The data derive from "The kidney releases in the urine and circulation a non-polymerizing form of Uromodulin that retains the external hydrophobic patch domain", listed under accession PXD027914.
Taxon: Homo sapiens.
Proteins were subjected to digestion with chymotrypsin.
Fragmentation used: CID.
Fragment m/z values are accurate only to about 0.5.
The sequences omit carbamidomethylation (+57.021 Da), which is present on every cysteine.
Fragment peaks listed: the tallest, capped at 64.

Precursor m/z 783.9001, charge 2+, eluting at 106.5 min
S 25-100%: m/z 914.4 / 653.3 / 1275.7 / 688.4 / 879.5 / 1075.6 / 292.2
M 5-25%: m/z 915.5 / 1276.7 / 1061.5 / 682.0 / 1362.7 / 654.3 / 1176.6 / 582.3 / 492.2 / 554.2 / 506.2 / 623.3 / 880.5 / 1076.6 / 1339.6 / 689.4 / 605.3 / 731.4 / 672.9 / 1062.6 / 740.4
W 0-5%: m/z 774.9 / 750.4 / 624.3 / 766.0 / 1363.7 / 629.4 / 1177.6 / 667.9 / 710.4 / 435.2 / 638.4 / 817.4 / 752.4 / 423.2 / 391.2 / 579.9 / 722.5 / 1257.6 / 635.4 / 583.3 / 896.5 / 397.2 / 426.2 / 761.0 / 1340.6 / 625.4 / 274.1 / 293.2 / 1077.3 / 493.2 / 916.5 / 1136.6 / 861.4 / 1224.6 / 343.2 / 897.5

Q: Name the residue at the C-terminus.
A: Tryptophan, written W.

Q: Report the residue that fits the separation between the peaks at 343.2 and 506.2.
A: The gap equals 163.0 and corresponds to tyrosine (Y), which has a residue mass of 163.1.

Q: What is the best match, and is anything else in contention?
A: VKDYFPEPVTVSW 99%

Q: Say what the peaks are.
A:
292.2 y2
391.2 y3
492.2 y4
688.4 y6
817.4 y7
914.4 y8
1061.5 y9
1224.6 y10
1339.6 y11
343.2 b3
506.2 b4
653.3 b5
750.4 b6
879.5 b7
1075.6 b9
1176.6 b10
1275.7 b11
1362.7 b12
682.0 b12++
274.1 y2-H2O
896.5 y8-H2O
635.4 b5-H2O
861.4 b7-H2O
1257.6 b11-H2O
774.9 parent-H2O++
493.2 y4 13C
654.3 b5 13C
689.4 y6 13C
880.5 b7 13C
897.5 y8-H2O 13C
915.5 y8 13C
1062.6 y9 13C
1076.6 b9 13C
1177.6 b10 13C
1276.7 b11 13C
1340.6 y11 13C
1363.7 b12 13C

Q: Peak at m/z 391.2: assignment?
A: The peak at m/z 391.2 is the ion y3, which here means the last 3 residues (VSW), charge 1+.

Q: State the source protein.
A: Immunoglobulin gamma-1 heavy chain (P0DOX5), residues 148 to 160; number of other genes with the same peptide: 4.

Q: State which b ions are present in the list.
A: b3, b4, b5, b6, b7, b9, b10, b11 and b12.

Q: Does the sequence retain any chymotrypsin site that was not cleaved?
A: 1, C-terminal to Y4.